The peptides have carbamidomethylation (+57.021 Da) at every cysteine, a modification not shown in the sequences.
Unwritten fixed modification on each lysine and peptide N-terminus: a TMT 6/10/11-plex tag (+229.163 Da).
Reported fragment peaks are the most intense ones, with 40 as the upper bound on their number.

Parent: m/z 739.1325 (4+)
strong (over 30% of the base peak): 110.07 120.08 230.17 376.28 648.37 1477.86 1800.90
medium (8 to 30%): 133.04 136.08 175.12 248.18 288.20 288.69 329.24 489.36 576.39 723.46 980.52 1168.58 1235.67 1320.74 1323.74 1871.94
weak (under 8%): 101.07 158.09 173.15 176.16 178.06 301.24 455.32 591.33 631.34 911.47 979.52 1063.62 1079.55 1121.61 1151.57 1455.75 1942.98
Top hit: RFDLYEDCKDAACQFSLK
How sure: 99%
PTMs: only the fixed ones
Elemental formula: C122[13C]12H208N29[15N]3O38S2
Theoretical neutral mass: 2952.5082 Da
Source protein: Zinc finger protein castor homolog 1 (CASZ1, Q86V15)
Protein positions: 1436-1453
Taxon: Homo sapiens
Order taken from the database: R1-D3, L4-D7, C8-D10, C13-Q14
Peaks accounted for: 101.07 (imm(Q)), 120.08 (imm(F)), 133.04 (imm(C(cam))), 136.08 (imm(Y)), 230.17 (intact tag), 376.28 (y1), 489.36 (y2), 576.39 (y3), 631.34 (b3-NH3), 648.37 (b3), 723.46 (y4), 1168.58 (b7), 1800.90 (b10), 1871.94 (b11), 1942.98 (b12)

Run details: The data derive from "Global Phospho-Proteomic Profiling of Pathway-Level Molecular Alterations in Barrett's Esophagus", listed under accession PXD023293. Organism of origin: Homo sapiens. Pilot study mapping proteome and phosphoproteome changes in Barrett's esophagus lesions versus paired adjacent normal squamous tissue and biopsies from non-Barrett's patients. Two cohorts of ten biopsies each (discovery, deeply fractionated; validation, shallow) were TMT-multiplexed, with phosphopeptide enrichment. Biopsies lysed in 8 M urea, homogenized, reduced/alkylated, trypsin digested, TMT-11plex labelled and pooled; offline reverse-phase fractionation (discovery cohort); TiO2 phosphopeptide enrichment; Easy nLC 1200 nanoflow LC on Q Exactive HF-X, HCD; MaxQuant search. Proteins were proteolysed with trypsin. The mass spectrometer used for acquisition was Q Exactive HF-X. Where isotope peaks gave a fragment's charge, it was converted to its singly charged m/z.